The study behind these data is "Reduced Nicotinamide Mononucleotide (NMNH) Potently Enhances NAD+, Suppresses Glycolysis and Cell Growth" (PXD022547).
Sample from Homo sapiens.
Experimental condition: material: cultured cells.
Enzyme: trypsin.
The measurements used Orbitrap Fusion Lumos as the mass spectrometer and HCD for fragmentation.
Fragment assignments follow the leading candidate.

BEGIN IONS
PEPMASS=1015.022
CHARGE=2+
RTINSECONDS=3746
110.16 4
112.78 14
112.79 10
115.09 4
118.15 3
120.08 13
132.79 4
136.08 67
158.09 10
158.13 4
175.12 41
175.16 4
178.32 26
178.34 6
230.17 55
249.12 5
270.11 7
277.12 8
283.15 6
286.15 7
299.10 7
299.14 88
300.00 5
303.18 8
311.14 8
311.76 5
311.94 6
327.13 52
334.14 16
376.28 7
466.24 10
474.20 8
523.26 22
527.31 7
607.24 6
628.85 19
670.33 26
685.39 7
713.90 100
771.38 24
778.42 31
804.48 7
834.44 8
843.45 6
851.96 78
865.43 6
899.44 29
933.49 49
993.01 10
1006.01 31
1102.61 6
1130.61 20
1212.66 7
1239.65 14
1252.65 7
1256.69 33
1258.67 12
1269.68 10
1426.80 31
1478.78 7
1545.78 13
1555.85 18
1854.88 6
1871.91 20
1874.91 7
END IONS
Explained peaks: 175.12 y1 +R; 303.18 y3 +GA; 466.24 y4 +Y; 523.26 y5 +G; 670.33 y6 +F; 771.38 y7 +T; 899.44 y8 +Q; 1256.69 y9 +K(tmt); 628.85 y9(2+); 685.39 y10(2+) +I; 1426.80 y11 +G; 713.90 y11(2+); 1555.85 y12 +E; 778.42 y12(2+); 851.96 y13(2+) +F; 933.49 y14(2+) +Y; 327.13 b2 +YY; 474.20 b3 +F; 1130.61 b7; 1258.67 b8 +Q; 158.09 y1-NH3; 286.15 y3-NH3; 843.45 y13-NH3(2+); 1545.78 b11-H2O; 299.14 a2; 1102.61 a7; 1006.01 parent-H2O(2+); 249.12 int. TF; 277.12 int. FE; 283.15 int. YF-CO; 311.14 int. YF; 334.14 int. FEG; 120.08 F immonium; 136.08 Y immonium; 230.17 cleaved tag
Potential peptides:
1) YYFEGIK(tmt)QTFGYGAR, 0.99
Modifications: a TMT 6/10/11-plex tag on K7
Monoisotopic mass: 2028.0308 Da
Share of listed intensity explained: 80%
Bond coverage: 13 of 14
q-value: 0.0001
Protein match: Activator of 90 kDa heat shock protein ATPase homolog 1 (AHSA1, O95433)
Residues: 322-336
Precursor neutral mass: 2028.029 Da
Stretches of unproven order: G13-A14